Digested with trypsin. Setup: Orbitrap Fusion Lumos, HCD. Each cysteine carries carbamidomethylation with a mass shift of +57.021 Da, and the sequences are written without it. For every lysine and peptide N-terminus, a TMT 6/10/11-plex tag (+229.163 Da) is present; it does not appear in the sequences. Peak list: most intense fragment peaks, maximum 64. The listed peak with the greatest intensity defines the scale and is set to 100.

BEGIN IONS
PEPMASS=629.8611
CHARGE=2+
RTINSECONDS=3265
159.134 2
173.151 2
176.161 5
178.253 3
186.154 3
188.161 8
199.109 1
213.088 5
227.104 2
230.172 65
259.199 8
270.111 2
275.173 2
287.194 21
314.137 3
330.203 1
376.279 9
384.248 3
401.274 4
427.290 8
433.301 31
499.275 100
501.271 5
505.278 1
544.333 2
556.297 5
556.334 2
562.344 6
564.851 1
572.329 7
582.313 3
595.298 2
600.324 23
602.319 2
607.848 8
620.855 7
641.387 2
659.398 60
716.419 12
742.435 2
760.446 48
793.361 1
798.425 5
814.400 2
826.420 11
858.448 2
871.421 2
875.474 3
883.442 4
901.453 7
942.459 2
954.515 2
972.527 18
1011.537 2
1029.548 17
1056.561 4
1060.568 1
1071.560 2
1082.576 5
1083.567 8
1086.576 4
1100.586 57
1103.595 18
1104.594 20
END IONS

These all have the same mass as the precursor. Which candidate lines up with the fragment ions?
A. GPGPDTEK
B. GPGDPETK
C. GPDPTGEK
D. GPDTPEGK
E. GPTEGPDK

GPDTPEGK, labeled D.

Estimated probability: 0.99
Peak identities: 376.279 -> y(1) +K; 433.301 -> y(2) +G; 562.344 -> y(3) +E; 659.398 -> y(4) +P; 330.203 -> y(4)^2; 760.446 -> y(5) +T; 875.474 -> y(6) +D; 972.527 -> y(7) +P; 287.194 -> b(1) +G; 384.248 -> b(2) +P; 499.275 -> b(3) +D; 600.324 -> b(4) +T; 826.420 -> b(6) +PE; 883.442 -> b(7) +G; 544.333 -> y(3)-H2O; 641.387 -> y(4)-H2O; 742.435 -> y(5)-H2O; 858.448 -> y(6)-NH3; 954.515 -> y(7)-H2O; 582.313 -> b(4)-H2O; 259.199 -> a(1); 572.329 -> a(4); 798.425 -> a(6); 620.855 -> precursor-H2O^2; 199.109 -> int. TP; 213.088 -> int. PD; 227.104 -> int. PE; 314.137 -> int. PDT; 230.172 -> tag ion